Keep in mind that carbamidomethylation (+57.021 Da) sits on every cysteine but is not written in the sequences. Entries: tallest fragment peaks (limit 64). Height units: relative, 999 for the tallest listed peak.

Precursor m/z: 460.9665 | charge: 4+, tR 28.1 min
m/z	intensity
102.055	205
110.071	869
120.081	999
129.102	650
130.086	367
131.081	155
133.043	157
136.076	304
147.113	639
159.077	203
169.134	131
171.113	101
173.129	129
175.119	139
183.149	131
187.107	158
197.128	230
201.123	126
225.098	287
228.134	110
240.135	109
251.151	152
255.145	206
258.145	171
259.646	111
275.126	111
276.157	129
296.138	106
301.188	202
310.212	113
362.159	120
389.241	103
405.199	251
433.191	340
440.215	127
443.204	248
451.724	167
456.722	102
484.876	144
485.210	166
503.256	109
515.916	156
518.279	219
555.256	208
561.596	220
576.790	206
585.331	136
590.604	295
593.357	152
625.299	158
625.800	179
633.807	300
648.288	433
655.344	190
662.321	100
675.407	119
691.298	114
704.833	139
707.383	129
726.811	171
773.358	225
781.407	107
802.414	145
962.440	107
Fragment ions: 102.055: Imm-E; 110.071: Imm-H; 120.081: Imm-F; 129.102: y1-H2O+; 130.086: y1-NH3+; 131.081: a2+; 133.043: Imm-C(cam); 147.113: y1+; 159.077: b2+; 171.113: internal IG; 225.098: internal SH; 251.151: internal HI; 258.145: y2-H2O+; 259.646: y4++; 275.126: internal HH; 276.157: y2+; 296.138: b3+; 362.159: internal SHH; 389.241: y3+; 405.199: a4+; 433.191: b4+; 440.215: b8++; 443.204: y14++++; 456.722: precursor-NH3++++; 484.876: b12+++; 485.210: b12+++ M+1; 515.916: y12+++; 518.279: y4+; 555.256: y8++; 561.596: y13+++; 590.604: y14+++; 648.288: y10++; 655.344: y5+; 704.833: y11++; 726.811: b12++; 773.358: y12++; 802.414: y6+; 962.440: y7+
Candidate sequences:
  ASHHIGEFCFHEIEK | secure
Modified residues: only the fixed ones | Molecular formula: C82H117N23O24S | Precursor mass error: +0.3 ppm | Matched intensity: 70% | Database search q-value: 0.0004 | Neutral mass: 1839.837 Da

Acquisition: Sample details: run type: standard; material: synthetic tryptic peptide pool. Run on Orbitrap Fusion ETD, fragmented with HCD. The peptides are synthetic standards.